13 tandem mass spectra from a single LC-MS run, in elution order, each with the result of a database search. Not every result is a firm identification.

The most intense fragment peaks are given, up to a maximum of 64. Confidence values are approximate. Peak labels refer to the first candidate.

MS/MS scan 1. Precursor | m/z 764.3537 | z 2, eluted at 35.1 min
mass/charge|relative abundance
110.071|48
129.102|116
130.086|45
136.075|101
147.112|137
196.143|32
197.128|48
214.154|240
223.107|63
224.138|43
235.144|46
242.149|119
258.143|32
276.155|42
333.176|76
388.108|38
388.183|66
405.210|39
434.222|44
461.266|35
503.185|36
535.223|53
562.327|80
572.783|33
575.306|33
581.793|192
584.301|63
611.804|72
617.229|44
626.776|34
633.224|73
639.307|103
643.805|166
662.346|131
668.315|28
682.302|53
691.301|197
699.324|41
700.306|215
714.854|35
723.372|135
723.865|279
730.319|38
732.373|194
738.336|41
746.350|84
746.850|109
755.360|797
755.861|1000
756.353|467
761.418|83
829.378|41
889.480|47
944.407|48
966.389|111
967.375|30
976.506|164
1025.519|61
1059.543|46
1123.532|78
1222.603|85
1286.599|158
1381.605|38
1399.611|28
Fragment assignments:
147.112  y1 +K
276.155  y2 +E
434.222  y4 +SA
699.324  y6 +D[Cation:Na]K
1025.519  y9 +NLV
581.793  y10++ +H
639.307  y11++ +D
503.185  b4
617.229  b5 +N
730.319  b6 +L
829.378  b7 +V
966.389  b8 +D[Cation:Na]
626.776  b11++ +KSA
1381.605  b12 +E
691.301  b12++
129.102  y1-H2O
130.086  y1-NH3
258.143  y2-H2O
682.302  y6-NH3
572.783  y10-H2O++
223.107  a2
110.071  imm(H)
136.075  imm(Y)
Putative peptide: SYDHNLVDKSAEK with a sodium ion in place of a proton (+21.982 Da) (unlocalised), probability 90%

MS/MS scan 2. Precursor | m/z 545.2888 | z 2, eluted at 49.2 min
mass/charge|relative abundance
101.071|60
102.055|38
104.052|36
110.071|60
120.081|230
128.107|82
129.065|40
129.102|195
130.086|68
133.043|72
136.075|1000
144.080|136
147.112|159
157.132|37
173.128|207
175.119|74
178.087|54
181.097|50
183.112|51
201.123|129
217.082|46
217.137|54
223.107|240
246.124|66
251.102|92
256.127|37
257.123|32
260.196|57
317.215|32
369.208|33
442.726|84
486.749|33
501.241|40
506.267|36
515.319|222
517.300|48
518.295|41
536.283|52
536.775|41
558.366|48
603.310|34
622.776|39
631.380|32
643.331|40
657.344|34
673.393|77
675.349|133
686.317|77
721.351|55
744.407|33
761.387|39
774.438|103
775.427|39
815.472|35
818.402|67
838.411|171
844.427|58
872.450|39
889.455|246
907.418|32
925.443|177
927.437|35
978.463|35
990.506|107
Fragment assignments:
147.112  y1 +K
317.215  y3 +AV
558.366  y6 +GLA
673.393  y7 +N[Deamidated]
774.438  y8 +T
889.455  y9 +D
990.506  y10 +T
201.123  b2 +VT
129.102  y1-H2O
130.086  y1-NH3
872.450  y9-NH3
486.749  y10-H2O++
183.112  b2-H2O
173.128  a2
536.283  parent-H2O++
536.775  parent-NH3++
Putative peptide: VTDTN[Deamidated]GLAAVK, probability 98%

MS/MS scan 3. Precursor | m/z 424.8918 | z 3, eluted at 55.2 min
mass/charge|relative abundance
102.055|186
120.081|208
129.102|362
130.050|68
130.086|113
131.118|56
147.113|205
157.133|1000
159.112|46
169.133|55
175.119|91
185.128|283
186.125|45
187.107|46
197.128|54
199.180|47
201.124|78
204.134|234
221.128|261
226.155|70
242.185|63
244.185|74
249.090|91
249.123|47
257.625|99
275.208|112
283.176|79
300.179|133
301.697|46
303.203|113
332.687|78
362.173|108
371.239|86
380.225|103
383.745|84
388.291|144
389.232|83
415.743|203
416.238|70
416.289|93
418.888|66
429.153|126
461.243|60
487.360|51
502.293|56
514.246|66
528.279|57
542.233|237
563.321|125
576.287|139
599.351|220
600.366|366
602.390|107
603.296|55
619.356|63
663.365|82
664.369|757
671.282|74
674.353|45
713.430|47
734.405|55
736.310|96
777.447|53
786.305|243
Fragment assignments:
147.113  y1 +K
275.208  y2 +K
388.291  y3 +I
487.360  y4 +V
244.185  y4++
602.390  y5 +D
301.697  y5++
429.153  b3 +C[Pyro-carbamidomethyl]RE
542.233  b4 +I
671.282  b5 +E
786.305  b6 +D
129.102  y1-H2O
130.086  y1-NH3
514.246  a4
418.888  parent-H2O+++
102.055  imm(E)
Putative peptide: C[Pyro-carbamidomethyl]REIEDVIKK, probability 70%

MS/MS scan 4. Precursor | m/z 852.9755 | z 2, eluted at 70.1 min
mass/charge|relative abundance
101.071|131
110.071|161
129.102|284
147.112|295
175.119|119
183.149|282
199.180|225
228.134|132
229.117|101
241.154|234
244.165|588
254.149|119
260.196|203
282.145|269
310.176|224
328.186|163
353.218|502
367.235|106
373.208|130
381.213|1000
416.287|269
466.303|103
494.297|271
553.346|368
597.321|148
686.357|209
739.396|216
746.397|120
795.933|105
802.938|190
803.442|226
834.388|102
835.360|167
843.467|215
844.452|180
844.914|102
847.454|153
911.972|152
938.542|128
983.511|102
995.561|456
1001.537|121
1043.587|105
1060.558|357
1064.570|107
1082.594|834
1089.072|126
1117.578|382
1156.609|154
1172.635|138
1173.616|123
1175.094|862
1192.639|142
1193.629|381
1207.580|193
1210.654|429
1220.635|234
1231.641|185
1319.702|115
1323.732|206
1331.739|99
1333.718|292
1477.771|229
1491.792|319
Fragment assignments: nothing assigned
Putative peptide: unknown

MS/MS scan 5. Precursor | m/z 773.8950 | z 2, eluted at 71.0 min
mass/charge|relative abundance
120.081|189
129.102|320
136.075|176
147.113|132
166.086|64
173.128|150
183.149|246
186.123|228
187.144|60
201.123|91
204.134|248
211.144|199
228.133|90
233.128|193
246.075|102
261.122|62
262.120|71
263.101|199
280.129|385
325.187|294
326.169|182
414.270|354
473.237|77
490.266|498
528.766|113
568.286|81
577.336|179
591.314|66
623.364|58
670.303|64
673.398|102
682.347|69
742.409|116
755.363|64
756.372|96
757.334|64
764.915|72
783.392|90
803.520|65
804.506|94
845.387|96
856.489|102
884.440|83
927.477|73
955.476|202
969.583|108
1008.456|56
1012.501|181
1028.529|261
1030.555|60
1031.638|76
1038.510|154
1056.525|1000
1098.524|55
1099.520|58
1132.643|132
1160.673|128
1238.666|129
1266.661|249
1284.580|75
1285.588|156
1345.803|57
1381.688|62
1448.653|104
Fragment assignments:
166.086  y1 +F
280.129  y2 +N
490.266  y4 +PL
591.314  y5 +T
623.364  b6
783.392  b7 +C[Carbamidomethyl]
884.440  b8 +T
955.476  b9 +A
1056.525  b10 +T
528.766  b10++
1266.661  b12 +PL
262.120  y2-H2O
263.101  y2-NH3
473.237  y4-NH3
1038.510  b10-H2O
568.286  b11-H2O++
682.347  b13-NH3++
927.477  a9
1028.529  a10
1238.666  a12
325.187  internal PLN
120.081  imm(F)
Putative peptide: IRAPNAC[Carbamidomethyl]TATPLNF isolated at M+1, probability 99%

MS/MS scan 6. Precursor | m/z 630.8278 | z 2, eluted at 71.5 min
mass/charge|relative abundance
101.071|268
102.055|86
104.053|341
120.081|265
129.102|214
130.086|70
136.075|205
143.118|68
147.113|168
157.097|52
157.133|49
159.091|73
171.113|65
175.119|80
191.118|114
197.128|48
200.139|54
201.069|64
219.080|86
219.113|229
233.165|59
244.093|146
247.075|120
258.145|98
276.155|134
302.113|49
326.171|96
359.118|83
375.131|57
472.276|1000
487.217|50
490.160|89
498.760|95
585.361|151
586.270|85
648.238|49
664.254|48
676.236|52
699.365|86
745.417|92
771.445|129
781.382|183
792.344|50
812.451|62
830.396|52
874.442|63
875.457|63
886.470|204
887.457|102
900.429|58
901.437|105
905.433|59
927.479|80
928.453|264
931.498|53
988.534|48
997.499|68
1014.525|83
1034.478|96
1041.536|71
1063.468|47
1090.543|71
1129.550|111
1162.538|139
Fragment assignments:
147.113  y1 +K
781.382  y7
928.453  y8 +F
1041.536  y9 +I
219.113  b2 +FA
129.102  y1-H2O
130.086  y1-NH3
200.139  y2-H2O
191.118  a2
101.071  imm(Q)
120.081  imm(F)
136.075  imm(Y)
Putative peptide: FAIFGNTYQAK isolated at M+1, probability 85%

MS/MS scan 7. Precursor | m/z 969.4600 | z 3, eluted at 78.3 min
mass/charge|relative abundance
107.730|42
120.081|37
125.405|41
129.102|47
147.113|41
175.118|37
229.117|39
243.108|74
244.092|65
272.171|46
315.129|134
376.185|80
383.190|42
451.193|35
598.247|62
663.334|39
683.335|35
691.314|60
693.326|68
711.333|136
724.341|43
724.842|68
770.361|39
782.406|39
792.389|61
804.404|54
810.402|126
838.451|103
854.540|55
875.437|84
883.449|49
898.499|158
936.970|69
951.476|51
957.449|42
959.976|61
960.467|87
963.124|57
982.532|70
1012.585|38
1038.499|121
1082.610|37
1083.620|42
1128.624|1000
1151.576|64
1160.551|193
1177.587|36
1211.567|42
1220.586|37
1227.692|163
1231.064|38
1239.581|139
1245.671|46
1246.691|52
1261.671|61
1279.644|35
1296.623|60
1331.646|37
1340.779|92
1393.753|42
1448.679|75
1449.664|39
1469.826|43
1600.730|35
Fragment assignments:
175.118  y1 +R
1220.586  y10
1600.730  y13 +DHQ
1160.551  y19++
1239.581  y21++ +GT
1331.646  y23++ +AI
244.092  b2 +QD
315.129  b3 +A
683.335  b7
1231.064  y21-NH3++
770.361  b14-H2O++
963.124  parent-H2O+++
Putative peptide: QDAIGTPYC[Carbamidomethyl]VTVDHQTLEDNC[Carbamidomethyl]VTLR isolated at M+1, probability 60%

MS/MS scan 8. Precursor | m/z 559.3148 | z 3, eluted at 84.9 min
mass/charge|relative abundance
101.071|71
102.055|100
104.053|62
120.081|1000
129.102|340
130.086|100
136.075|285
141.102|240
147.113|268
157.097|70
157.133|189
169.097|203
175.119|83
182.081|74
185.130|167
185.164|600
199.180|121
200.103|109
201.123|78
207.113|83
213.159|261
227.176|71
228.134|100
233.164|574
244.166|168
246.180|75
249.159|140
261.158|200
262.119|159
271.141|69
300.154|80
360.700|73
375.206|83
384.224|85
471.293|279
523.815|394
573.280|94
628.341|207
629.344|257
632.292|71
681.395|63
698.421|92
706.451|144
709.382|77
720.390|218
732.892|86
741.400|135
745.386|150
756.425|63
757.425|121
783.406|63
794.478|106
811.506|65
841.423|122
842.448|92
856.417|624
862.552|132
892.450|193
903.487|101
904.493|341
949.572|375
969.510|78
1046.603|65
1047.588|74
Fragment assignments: nothing assigned
Putative peptide: no peptide assigned

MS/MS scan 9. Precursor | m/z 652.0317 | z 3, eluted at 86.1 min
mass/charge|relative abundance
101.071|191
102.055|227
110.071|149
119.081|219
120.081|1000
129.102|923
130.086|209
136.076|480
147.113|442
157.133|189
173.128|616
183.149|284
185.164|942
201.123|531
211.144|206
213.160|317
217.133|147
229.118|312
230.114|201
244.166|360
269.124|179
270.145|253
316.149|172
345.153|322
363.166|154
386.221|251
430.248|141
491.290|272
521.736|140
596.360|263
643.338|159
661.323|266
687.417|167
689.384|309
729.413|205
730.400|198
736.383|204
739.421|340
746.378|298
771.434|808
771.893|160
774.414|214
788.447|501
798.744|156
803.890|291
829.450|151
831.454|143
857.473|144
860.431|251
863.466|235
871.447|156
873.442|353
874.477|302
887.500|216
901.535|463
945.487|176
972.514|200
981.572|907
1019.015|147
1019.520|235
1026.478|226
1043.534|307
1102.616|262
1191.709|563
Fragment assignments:
147.113  y1 +K
771.434  y6
386.221  y6++
981.572  y8 +PL
491.290  y8++
1191.709  y10 +PL
596.360  y10++
739.421  y14++
363.166  b4
972.514  b11
129.102  y1-H2O
130.086  y1-NH3
345.153  b4-H2O
101.071  a2
230.114  internal GTA
270.145  internal TAP
102.055  imm(E)
120.081  imm(F)
Putative peptide: AGFSIGGTAPLPLPEEIRK isolated at M+1, probability 90%

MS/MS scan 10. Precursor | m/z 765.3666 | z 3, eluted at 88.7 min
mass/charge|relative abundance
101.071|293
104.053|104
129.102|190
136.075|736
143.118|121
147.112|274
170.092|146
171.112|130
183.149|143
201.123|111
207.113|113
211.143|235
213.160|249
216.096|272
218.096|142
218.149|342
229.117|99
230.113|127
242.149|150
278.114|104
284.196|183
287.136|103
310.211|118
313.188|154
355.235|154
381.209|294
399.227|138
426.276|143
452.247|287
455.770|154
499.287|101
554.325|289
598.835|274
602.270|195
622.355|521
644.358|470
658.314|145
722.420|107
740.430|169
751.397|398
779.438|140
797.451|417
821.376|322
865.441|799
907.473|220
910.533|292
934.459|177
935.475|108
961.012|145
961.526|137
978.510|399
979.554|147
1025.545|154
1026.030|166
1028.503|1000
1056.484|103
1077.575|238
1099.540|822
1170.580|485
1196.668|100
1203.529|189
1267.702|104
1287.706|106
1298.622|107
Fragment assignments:
147.112  y1 +K
658.314  y6
821.376  y7 +Y
934.459  y8 +L
229.117  b2 +VE
129.102  y1-H2O
201.123  a2
101.071  imm(Q)
136.075  imm(Y)
Putative peptide: VETN[Deamidated]GGAFEQVNLLYGENPNK, probability 55%; else VETNGGAFEQVN[Deamidated]LLYGENPNK, probability 10%

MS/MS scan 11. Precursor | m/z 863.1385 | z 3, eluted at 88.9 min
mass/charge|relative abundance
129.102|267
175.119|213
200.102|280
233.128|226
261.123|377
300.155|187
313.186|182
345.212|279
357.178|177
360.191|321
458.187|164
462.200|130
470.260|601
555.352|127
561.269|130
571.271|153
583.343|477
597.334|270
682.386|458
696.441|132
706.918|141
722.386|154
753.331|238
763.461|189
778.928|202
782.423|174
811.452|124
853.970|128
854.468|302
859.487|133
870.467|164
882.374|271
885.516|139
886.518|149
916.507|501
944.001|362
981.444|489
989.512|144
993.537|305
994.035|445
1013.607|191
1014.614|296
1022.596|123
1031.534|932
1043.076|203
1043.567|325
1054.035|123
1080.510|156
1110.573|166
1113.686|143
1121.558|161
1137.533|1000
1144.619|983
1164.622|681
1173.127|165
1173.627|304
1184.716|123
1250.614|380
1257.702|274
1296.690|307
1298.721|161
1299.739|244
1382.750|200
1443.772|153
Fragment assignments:
1296.690  y13
870.467  y17++
944.001  y18++ +F
993.537  y19++ +V
1043.076  y20++ +V
1173.127  y22++ +PY
782.423  y22+++
129.102  y1-H2O
1164.622  y22-NH3++
682.386  b7-H2O
360.191  internal PYV
994.035  y19++ iso1
1173.627  y22++ iso1
Putative peptide: AGIPYVVFSDIKPNPTVSNVNAGVK isolated at M+1, probability 90%

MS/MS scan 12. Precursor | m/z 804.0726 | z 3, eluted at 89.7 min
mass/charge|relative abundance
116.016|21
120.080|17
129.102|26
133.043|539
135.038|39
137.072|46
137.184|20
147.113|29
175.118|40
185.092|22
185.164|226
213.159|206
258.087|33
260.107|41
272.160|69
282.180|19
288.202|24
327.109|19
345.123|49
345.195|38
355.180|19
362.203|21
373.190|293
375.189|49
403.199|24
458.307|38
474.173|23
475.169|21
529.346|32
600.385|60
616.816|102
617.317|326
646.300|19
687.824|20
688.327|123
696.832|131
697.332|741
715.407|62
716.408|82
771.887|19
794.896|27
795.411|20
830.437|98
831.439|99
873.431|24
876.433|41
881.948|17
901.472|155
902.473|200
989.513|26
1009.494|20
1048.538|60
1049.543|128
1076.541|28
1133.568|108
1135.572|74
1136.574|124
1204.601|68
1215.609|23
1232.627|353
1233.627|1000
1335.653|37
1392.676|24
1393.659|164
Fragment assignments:
175.118  y1 +R
288.202  y2 +I
716.408  y6
831.439  y7 +D
989.513  y9 +GT
1076.541  y10 +S
120.080  imm(F)
Putative peptide: YSFKYDIKEGTSGTDM[Oxidation]IPAIR isolated at M+2, probability 30%

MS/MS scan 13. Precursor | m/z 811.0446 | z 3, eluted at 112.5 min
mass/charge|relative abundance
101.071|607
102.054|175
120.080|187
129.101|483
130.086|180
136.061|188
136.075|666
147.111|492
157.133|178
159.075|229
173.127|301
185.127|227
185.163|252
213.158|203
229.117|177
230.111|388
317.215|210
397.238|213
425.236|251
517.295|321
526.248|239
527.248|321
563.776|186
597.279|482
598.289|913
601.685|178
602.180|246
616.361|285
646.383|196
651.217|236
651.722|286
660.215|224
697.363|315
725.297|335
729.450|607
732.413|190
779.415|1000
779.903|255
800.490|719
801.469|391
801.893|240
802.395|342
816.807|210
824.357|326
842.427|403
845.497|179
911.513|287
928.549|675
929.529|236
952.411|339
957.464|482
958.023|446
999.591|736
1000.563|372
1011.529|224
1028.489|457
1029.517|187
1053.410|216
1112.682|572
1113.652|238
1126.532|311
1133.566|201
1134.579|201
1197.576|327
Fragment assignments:
147.111  y1 +K
842.427  y7
957.464  y8 +D
1028.489  y9 +A
725.297  b6
824.357  b7 +V
952.411  b8 +Q
129.101  y1-H2O
130.086  y1-NH3
101.071  imm(Q)
102.054  imm(E)
136.075  imm(Y)
Putative peptide: NIHEAC[Carbamidomethyl]VQYGTEADGYVNYVK isolated at M+1, probability 90%

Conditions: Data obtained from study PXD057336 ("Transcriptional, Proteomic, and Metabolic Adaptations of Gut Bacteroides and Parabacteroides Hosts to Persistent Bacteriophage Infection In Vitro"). Pellets and lyophilized supernatants were lysed in SDS/TEAB, reduced with DTT, alkylated with IAA and trypsin-digested on S-Trap columns. 1D nanoLC-MS/MS ran on a 75 cm C18 column with a 140 min gradient on an Orbitrap Exploris 480, top-15 DDA. Protein digestion was performed with trypsin. For these measurements the instrument was Orbitrap Exploris 480 and fragmentation was done by HCD.